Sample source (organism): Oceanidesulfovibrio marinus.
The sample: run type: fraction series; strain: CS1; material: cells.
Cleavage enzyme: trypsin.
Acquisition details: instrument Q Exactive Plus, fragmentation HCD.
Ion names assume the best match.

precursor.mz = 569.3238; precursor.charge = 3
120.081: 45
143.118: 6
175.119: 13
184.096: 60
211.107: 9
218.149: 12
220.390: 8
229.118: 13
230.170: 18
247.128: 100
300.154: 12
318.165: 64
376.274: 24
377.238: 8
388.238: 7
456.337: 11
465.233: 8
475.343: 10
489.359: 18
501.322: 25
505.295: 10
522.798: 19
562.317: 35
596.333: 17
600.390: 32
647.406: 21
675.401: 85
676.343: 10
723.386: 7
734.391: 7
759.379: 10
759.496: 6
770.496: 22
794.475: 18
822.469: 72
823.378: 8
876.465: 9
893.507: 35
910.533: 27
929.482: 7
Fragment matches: y1 +R (175.12), y5 (676.34), y6 +M[Oxidation] (823.38), b2 +[TMT6plex]-SA (388.24), b3 +I (501.32), b4 +V (600.39), b6 +LG (770.50), y6-CH4SO (759.38), y8-CH4SO (929.48), tag ion (230.17)
Best candidate: [TMT6plex]-SAIVLGIM[Oxidation]QEIMR, fairly confident, 85%
Modified residues: a TMT 6/10/11-plex tag on the N-terminus and oxidation on M8
Elemental formula: C71[13C]4H133N18[15N]O21S2
Share of listed intensity explained: 16%
Bonds covered: 7 of 12
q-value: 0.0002
Measured neutral mass: 1704.950 Da